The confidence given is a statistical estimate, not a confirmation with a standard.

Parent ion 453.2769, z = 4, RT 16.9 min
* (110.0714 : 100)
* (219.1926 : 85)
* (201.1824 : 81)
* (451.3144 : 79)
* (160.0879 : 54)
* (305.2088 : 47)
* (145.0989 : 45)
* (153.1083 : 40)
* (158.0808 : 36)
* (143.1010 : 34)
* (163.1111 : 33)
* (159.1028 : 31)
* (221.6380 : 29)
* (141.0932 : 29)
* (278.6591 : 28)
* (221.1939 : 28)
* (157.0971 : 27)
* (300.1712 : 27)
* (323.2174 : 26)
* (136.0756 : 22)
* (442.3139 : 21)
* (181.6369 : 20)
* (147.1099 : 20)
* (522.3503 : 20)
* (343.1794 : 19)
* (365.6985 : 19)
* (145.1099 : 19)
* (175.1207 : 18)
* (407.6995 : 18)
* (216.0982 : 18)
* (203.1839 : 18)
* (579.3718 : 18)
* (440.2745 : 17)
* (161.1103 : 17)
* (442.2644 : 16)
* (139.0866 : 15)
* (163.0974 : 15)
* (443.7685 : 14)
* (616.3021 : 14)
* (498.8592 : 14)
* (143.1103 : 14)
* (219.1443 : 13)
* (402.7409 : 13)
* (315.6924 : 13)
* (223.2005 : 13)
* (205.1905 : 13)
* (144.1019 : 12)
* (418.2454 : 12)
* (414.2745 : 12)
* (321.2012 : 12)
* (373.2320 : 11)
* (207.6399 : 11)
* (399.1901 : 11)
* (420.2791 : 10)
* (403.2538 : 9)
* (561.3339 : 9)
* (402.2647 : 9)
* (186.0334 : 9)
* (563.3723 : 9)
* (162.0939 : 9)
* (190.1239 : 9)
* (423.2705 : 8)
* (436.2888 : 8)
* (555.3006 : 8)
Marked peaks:
- imm. H, 110.0714
- y1, 451.3144
- intact tag, 305.2088
- b1++, 221.6380
- b2++, 278.6591
- y2++, 442.3139
- b3++, 343.1794
- b4++, 407.6995
- b1, 442.2644
- a1, 414.2745
- b4-NH3++, 399.1901
- y4++, 563.3723
Call: (itraq8)-HNEEIK(itraq8)K(itraq8) (very strong, 99%)
Precursor mass error: -5.1 ppm
Matched intensity: 26%
Protein's organism: Penaeus vannamei
Observed mass: 1809.078 Da
Order taken from the database: none

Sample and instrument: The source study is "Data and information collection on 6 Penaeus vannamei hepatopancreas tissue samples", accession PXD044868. organism=Penaeus vannamei. The sample: material: hepatopancreas; treatment: white spot syndrome virus infection; time: 12 h post infection. Proteolytic enzyme: trypsin. Spectrometer: Q Exactive HF.